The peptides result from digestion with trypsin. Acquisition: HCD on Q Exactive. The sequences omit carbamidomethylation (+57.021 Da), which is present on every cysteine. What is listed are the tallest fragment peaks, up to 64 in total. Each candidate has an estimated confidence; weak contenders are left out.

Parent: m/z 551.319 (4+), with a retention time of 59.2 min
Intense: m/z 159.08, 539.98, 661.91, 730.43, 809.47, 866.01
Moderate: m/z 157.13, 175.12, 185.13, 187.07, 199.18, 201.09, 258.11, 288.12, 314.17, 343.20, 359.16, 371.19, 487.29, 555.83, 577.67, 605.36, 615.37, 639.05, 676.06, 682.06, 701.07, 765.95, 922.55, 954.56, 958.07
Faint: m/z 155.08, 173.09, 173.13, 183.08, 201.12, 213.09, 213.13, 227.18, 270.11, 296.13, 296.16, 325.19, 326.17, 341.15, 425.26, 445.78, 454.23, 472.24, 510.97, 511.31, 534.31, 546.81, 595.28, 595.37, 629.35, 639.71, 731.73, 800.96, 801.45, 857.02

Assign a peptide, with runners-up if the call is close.
TGEALISAHLVRPYVGIHLR 99%

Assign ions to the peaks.
157.13: AL-CO internal, 159.08: b2, 173.09: EA-CO internal, 173.13: IS-CO internal, 175.12: y1, 183.08: EA-H2O internal, 185.13: AL internal, 187.07: GE internal, 199.18: LI-CO internal, 201.09: EA internal, 201.12: IS internal, 213.13: y3 2+, 227.18: LI internal, 258.11: GEA internal, 270.11: b3-H2O, 288.12: b3, 296.13: SAH internal, 296.16: EAL-H2O internal, 314.17: EAL internal, 341.15: b4-H2O, 359.16: b4, 371.19: GEAL internal, 425.26: y3, 454.23: b5-H2O, 472.24: b5, 487.29: y12 3+, 510.97: y13 3+, 539.98: y14 3+, 555.83: y9 2+, 577.67: y15 3+, 595.37: y5, 605.36: y10 2+, 615.37: y16 3+, 639.05: y17 3+, 661.91: y11 2+, 682.06: y18 3+, 701.07: y19 3+, 730.43: y12 2+, 765.95: y13 2+, 800.96: y14-NH3 2+, 809.47: y14 2+, 866.01: y15 2+, 922.55: y16 2+, 954.56: y8, 958.07: y17 2+

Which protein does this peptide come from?
GDP-fucose protein O-fucosyltransferase 1 (Pofut1, Q91ZW2), residues 226 to 245.

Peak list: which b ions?
b2, b3, b4 and b5.

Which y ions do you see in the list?
y1, y3, y5, y8, y9, y10, y11, y12, y13, y14, y15, y16, y17, y18 and y19.